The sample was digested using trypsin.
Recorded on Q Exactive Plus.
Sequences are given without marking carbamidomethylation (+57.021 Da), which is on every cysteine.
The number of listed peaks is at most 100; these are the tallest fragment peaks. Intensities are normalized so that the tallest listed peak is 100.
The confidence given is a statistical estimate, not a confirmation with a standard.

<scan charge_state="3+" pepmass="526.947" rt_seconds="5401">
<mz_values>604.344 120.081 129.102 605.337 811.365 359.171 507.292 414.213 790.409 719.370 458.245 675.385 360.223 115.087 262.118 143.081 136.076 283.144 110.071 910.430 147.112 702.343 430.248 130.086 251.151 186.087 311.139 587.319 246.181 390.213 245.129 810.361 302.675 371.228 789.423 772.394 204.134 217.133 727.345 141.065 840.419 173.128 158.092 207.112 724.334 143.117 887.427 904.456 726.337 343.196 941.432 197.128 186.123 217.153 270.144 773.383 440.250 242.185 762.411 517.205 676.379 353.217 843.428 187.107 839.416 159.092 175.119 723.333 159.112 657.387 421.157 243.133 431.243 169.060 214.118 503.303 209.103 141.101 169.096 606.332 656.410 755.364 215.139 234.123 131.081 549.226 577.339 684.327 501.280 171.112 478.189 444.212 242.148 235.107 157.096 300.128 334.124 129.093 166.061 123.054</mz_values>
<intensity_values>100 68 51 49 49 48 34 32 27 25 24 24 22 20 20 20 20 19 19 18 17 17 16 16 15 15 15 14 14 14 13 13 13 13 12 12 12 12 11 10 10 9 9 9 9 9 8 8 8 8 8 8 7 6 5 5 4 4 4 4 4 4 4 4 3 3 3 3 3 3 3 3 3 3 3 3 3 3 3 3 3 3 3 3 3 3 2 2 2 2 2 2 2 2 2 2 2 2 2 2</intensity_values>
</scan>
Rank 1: KLESFNANAPFNVK
Assignment confidence: 99%
Modifications: none
Explained intensity: 56%
Bonds covered: 10 of 13
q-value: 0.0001
Protein: Cytoadherence linked asexual protein, putative (PBANKA_1400600, A0A509APX9)
Residues: 399-412
Protein's organism: Plasmodium berghei
Residues the ladder does not order: K1-L2, S4-N6
Peaks accounted for: 120.081 immonium F; 129.102 y1-H2O; 130.086 y1-NH3; 141.101 AP-CO internal; 147.112 y1; 158.092 NA-CO internal; 169.096 AP internal; 186.087 NA internal; 186.123 NV-CO internal; 207.112 SF-CO internal; 214.118 NV internal; 215.139 LE-CO internal; 217.133 PF-CO internal; 234.123 FN-CO internal; 235.107 SF internal; 242.185 b2; 243.133 LE internal; 245.129 PF internal; 246.181 y2; 262.118 FN internal; 300.128 NAN internal; 302.675 y5++; 343.196 y3-NH3; 353.217 b3-H2O; 359.171 PFN internal; 360.223 y3; 371.228 b3; 440.250 b4-H2O; 444.212 b8-NH3++; 478.189 ESFN internal; 507.292 y4; 587.319 b5-H2O; 604.344 y5; 675.385 y6; 702.343 b6-NH3; 719.370 b6; 762.411 a7; 772.394 b7-H2O; 773.383 b7-NH3; 789.423 y7; 790.409 b7; 843.428 y8-NH3; 887.427 b8-NH3; 904.456 b8